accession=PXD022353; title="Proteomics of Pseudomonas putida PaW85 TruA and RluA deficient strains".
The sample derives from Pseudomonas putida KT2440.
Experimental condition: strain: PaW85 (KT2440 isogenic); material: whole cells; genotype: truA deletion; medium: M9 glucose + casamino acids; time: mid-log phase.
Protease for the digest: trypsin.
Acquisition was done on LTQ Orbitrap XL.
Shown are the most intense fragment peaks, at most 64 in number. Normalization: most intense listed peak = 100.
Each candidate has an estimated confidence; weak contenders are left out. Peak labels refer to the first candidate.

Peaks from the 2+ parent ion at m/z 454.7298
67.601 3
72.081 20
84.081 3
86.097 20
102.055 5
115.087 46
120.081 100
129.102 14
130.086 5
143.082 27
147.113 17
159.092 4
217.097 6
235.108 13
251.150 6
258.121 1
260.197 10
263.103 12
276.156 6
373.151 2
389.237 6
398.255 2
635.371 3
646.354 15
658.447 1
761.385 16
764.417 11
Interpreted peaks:
y1 +K: 147.113
y2 +E: 276.156
y3 +L: 389.237
y5 +AW: 646.354
y6 +D: 761.385
b2 +FD: 263.103
y1-H2O: 129.102
y1-NH3: 130.086
a2: 235.108
int. DAW: 373.151
immonium K-NH3: 84.081
immonium L/I: 86.097
immonium E: 102.055
immonium F: 120.081
immonium W: 159.092
Candidate sequences: {"FDAWLEK": "99%"}
PTMs: none
Monoisotopic mass: 907.4440 Da
Mass error: +1.2 ppm
Share of listed intensity explained: 63%